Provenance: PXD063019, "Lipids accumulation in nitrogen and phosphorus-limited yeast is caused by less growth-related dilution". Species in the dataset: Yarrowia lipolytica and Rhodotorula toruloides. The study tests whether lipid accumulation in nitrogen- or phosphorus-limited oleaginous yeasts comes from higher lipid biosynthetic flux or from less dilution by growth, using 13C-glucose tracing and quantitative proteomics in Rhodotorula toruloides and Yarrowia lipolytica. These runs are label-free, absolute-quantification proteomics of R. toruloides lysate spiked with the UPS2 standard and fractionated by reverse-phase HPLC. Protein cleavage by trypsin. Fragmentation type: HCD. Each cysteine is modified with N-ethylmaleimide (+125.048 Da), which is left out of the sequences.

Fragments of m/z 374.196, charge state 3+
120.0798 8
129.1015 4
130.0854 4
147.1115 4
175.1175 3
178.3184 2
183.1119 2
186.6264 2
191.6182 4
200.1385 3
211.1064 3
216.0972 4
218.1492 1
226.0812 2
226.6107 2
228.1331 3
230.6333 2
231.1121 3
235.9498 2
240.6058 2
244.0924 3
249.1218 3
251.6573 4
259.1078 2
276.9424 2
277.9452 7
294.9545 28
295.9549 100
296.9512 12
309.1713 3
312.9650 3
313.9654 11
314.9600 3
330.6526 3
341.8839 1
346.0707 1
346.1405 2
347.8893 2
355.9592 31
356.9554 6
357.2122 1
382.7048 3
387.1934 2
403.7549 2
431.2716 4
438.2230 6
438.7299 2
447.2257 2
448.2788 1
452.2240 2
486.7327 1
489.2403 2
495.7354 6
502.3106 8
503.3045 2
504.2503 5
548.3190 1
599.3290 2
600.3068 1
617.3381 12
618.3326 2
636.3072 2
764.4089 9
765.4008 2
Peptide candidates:
1. LNEFDAQRK [very high]
Theoretical neutral mass: 1119.5673 Da
Explained intensity: 25%
Neutral mass: 1119.566 Da
Residues the ladder does not order: L1-N2, Q7-R8
Peak annotations:
mz,ion
120.0798,Imm-F
129.1015,y1-H2O
130.0854,y1-NH3
147.1115,y1
200.1385,a2
211.1064,b2-NH3
228.1331,b2
251.6573,y4^2
309.1713,y5^2
382.7048,y6^2
431.2716,y3
438.2230,y7-H2O^2
447.2257,y7^2
495.7354,y8-NH3^2
502.3106,y4
504.2503,b4
599.3290,y5-H2O
600.3068,y5-NH3
617.3381,y5
764.4089,y6